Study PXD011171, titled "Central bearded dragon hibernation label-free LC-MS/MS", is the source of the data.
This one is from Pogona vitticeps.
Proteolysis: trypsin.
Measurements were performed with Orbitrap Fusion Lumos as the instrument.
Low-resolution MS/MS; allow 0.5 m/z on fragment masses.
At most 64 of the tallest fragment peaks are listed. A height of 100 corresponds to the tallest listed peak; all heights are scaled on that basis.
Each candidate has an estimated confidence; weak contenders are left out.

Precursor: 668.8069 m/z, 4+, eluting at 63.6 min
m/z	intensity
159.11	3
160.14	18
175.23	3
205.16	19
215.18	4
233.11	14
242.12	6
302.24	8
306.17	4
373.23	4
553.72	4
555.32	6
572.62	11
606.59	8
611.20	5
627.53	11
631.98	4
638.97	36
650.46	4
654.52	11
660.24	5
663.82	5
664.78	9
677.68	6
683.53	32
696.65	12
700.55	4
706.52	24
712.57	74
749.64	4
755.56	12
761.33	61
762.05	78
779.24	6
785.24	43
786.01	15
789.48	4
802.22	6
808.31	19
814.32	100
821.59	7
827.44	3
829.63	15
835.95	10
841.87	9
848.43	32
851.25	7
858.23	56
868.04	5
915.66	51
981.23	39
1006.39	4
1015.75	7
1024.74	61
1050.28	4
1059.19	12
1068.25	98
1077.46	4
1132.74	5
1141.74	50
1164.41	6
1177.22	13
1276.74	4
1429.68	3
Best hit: MTSAFSSMDGHEDGRELDFSALLR
Match probability: 99%
Formula: C112H174N32O40S2 | Backbone bonds with an ion: 15 of 23 | Protein match: Myosin-binding protein C, cardiac-type (MYBPC3, A0ABM5F9V1) | Protein positions: 290-313 | Taxon: Pogona vitticeps | Measured neutral mass: 2671.198 Da
Explained peaks:
159.11	3	none
160.14	18	none
175.23	3	y1
205.16	19	a2
215.18	4	b2-H2O
233.11	14	b2
242.12	6	none
302.24	8	b3-H2O
306.17	4	none
373.23	4	b4-H2O
553.72	4	none
555.32	6	none
572.62	11	y15+++
606.59	8	none
611.20	5	none
627.53	11	none
631.98	4	none
638.97	36	y11++
650.46	4	none
654.52	11	y17+++
660.24	5	none
663.82	5	none
664.78	9	precursor-H2O++++
677.68	6	none
683.53	32	y18+++
696.65	12	y12++
700.55	4	none
706.52	24	y6
712.57	74	y19+++ or b7
749.64	4	none
755.56	12	y20-H2O+++
761.33	61	y13++
762.05	78	none
779.24	6	none
785.24	43	y21+++
786.01	15	none
789.48	4	none
802.22	6	none
808.31	19	y22-H2O+++
814.32	100	y22+++
821.59	7	y7
827.44	3	none
829.63	15	y14++
835.95	10	none
841.87	9	y23-H2O+++
848.43	32	none
851.25	7	none
858.23	56	y15++
868.04	5	none
915.66	51	y16++
981.23	39	y17++
1006.39	4	none
1015.75	7	none
1024.74	61	y18++
1050.28	4	none
1059.19	12	y19-H2O++
1068.25	98	y19++
1077.46	4	none
1132.74	5	y20-H2O++
1141.74	50	y20++
1164.41	6	none
1177.22	13	y21++
1276.74	4	y11
1429.68	3	none